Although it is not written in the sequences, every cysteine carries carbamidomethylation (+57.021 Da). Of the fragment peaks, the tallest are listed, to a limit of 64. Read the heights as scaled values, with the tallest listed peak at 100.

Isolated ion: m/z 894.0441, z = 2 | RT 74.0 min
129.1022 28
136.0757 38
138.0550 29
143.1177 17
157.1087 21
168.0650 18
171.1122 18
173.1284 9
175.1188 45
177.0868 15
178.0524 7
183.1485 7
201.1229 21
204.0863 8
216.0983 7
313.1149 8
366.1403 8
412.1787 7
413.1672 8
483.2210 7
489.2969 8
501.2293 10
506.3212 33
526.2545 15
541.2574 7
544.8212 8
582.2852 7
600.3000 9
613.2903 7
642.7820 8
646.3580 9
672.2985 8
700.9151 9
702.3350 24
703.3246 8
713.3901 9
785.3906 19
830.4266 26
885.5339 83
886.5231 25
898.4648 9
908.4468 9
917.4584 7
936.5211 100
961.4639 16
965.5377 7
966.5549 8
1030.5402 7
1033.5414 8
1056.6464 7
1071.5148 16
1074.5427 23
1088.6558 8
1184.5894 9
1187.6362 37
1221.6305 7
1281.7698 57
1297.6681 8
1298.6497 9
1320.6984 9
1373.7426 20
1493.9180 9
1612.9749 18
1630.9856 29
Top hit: RHLVPGAPFLLQALVR 90%
Modified residues: none; Theoretical neutral mass: 1786.0730 Da; Precursor mass error: +0.4 ppm; Intensity explained: 31%; Bond coverage: 7 of 15; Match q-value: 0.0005; Residues whose order the peaks leave open: L3-V4, P5-A7, P8-L10, L11-A13, L14-V15
Fragment assignments: 157.1087 y1-H2O+, 175.1188 y1+, 489.2969 b4-NH3+, 506.3212 b4+, 544.8212 b10++, 700.9151 b13++, 885.5339 parent-NH3++, 1056.6464 y9+, 1088.6558 b10+, 1281.7698 y12+, 1493.9180 y14+, 1612.9749 b15+, 1630.9856 y15+

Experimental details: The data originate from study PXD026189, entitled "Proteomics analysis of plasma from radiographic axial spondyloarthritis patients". The sample was taken from Homo sapiens. The sample: material: depleted plasma; time: baseline; treatment: none (pre-treatment); clinical group: axial spondyloarthritis, responder. Proteins were digested with trypsin. Recorded on Q Exactive HF.